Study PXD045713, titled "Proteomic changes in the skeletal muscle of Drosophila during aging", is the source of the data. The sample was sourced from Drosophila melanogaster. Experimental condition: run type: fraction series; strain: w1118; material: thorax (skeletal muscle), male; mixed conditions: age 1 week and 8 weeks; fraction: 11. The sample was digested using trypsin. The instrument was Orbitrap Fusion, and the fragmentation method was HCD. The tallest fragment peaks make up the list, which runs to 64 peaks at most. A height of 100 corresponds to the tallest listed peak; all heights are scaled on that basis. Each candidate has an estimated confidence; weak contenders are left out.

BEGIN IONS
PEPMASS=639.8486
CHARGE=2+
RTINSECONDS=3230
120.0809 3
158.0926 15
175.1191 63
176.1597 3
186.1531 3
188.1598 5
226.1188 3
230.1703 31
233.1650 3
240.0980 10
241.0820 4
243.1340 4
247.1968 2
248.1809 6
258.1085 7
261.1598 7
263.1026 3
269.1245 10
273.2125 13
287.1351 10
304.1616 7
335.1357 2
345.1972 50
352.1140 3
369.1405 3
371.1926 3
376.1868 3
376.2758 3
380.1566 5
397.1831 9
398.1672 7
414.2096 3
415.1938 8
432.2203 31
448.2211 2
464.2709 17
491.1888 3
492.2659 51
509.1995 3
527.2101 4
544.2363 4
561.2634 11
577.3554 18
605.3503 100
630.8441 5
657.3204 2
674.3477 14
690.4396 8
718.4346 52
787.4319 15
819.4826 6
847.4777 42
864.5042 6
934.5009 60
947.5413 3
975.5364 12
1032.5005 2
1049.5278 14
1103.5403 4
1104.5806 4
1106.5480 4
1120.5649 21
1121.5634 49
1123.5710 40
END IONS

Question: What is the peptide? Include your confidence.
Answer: (tmt)-DFLIEQER
ID confidence: confident

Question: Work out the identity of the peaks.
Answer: 120.0809 (immonium F), 158.0926 (y(1)-NH3), 175.1191 (y(1)), 230.1703 (cleaved tag), 233.1650 (internal-FL-CO), 240.0980 (internal-EQ-H2O), 243.1340 (internal-IE), 258.1085 (internal-EQ), 261.1598 (internal-FL), 287.1351 (y(2)-NH3), 304.1616 (y(2)), 345.1972 (b(1)), 371.1926 (internal-IEQ), 414.2096 (y(3)-H2O), 415.1938 (y(3)-NH3), 432.2203 (y(3)), 464.2709 (a(2)), 492.2659 (b(2)), 544.2363 (y(4)-NH3), 561.2634 (y(4)), 577.3554 (a(3)), 605.3503 (b(3)), 630.8441 (precursor-H2O^2), 657.3204 (y(5)-NH3), 674.3477 (y(5)), 690.4396 (a(4)), 718.4346 (b(4)), 787.4319 (y(6)), 819.4826 (a(5)), 847.4777 (b(5)), 934.5009 (y(7)), 947.5413 (a(6)), 975.5364 (b(6)), 1104.5806 (b(7))

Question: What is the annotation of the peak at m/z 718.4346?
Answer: The ion b(4) gives the peak at m/z 718.4346; it corresponds to the first 4 residues (DFLI), charge 1+.

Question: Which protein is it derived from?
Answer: LDLR chaperone boca (boca, Q8T9B6), residues 152 to 159.